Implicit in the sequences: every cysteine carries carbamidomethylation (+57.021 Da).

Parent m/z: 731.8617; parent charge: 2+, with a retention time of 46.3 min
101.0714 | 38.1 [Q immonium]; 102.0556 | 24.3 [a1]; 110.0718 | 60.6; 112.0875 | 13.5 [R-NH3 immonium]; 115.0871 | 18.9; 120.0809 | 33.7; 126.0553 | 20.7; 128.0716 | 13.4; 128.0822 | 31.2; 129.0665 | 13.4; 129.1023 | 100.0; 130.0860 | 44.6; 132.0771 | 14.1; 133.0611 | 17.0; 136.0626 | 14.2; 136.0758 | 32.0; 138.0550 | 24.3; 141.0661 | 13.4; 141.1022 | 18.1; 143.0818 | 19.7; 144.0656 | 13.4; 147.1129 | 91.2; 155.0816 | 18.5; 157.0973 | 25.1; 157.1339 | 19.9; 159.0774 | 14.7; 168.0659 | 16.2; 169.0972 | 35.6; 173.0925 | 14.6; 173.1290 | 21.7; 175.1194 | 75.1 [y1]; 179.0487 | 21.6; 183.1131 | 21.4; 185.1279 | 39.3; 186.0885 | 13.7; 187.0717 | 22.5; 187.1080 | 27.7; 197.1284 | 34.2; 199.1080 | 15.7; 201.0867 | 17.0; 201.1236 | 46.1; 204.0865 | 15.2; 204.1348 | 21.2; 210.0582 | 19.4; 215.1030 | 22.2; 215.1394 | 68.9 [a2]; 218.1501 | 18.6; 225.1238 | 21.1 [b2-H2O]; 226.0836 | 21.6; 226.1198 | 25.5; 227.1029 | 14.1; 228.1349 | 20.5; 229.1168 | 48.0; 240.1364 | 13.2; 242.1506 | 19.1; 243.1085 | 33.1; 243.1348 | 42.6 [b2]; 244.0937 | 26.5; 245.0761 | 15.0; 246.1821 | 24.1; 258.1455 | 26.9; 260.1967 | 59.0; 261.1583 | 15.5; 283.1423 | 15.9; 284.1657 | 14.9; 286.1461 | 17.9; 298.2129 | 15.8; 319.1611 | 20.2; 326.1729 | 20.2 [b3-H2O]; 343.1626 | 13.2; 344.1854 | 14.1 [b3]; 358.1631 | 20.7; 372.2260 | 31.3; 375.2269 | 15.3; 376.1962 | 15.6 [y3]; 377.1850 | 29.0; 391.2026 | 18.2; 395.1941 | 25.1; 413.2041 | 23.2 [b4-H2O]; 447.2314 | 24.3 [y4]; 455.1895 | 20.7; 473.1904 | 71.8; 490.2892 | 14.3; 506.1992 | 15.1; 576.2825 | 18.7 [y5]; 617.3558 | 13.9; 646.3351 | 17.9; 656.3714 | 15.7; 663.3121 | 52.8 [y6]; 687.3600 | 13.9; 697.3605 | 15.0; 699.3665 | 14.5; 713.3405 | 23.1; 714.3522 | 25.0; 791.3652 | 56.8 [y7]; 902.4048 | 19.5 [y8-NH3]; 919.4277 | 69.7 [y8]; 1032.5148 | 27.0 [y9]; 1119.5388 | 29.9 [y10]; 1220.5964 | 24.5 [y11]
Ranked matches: {"ELTSLQQSEASNR": "confident, 99%"}
Mods: none
Molecular formula: C58H99N19O25
Intensity explained: 26%
From protein: Mitotic chromosome and X-chromosome-associated protein mix-1 (mix-1, Q09591)
Residues: 931-943
Neutral mass: 1461.709 Da
Order not shown by the fragments: E1-L2, S11-N12

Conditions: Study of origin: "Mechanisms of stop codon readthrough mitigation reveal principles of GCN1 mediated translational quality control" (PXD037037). Species listed for the study: Caenorhabditis elegans and Homo sapiens. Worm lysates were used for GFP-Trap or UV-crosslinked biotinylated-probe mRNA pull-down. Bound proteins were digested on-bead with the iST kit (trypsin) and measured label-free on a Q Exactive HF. Peptides were produced with trypsin as the protease. Setup: Q Exactive HF, HCD.